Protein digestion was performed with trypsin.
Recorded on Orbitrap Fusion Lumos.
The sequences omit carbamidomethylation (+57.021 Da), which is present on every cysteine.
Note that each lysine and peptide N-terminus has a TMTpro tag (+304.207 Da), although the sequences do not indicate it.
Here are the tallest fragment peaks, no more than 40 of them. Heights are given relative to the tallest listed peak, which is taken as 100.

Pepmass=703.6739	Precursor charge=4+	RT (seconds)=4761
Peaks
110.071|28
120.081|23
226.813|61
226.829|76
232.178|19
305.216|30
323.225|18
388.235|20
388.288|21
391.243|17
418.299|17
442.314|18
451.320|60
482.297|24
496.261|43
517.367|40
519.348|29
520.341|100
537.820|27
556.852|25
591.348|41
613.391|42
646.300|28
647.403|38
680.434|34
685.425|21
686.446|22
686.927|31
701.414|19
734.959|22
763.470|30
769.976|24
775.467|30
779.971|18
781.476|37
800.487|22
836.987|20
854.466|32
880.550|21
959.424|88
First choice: TLQQLNASIAVEGLDAKK
Confidence: 90%
Modified residues: only the fixed ones; Monoisotopic mass: 2810.6687 Da; Precursor mass error: -0.8 ppm; Bond coverage: 6 of 17; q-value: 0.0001; Precursor neutral mass: 2810.666 Da
Peak assignments:
* 451.320 = y1
* 442.314 = y2^2
* 769.976 = y9^2
* 519.348 = b2
* 647.403 = b3
* 775.467 = b4
* 305.216 = cleaved tag
Probable second peptide in the scan: LVYTVTGLPTDNPEMR/3 at m/z 704.04, with b2 517.367, y5 646.300, b3 680.434, b4 781.476, b5 880.550, y8 959.424